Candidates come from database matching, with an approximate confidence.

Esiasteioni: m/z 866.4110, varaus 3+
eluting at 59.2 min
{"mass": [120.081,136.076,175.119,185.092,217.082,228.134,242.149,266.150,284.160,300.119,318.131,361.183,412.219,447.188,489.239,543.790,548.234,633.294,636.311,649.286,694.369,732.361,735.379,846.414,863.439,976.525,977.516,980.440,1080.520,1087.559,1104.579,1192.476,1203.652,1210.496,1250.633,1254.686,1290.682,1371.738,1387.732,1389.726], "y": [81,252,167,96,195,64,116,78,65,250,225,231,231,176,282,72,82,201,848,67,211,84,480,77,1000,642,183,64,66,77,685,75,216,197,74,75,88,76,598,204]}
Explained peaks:
mz,ion
120.081,imm F
175.119,y1
185.092,internal-PS
217.082,b2
228.134,internal-VQ
242.149,internal-QI
266.150,internal-PSV-H2O
284.160,internal-PSV
300.119,b3-H2O
318.131,b3
361.183,y3
412.219,internal-QPSV
447.188,b4-H2O
489.239,y4
543.790,y9-H2O^2
548.234,b5-H2O
636.311,y5
649.286,b6-H2O
694.369,y12^2
735.379,y6
846.414,y7-NH3
863.439,y7
976.525,y8
1087.559,y9-NH3
1104.579,y9
1192.476,b11-H2O
1203.652,y10
1210.496,b11
1290.682,y11
1387.732,y12
Sequences that fit:
1. SETFTTADDNQPSVQIQVFQGER, probability 99%
Modifications: none
Molecular formula: C110H169N31O42
Precursor error: +2.7 ppm
Explained intensity: 86%
Bonds covered: 13 of 22
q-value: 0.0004
Stretches of unproven order: S1-E2, F4-Q11, G21-E22

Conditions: For digestion, trypsin was used. Note that the data were acquired on Q Exactive with HCD fragmentation.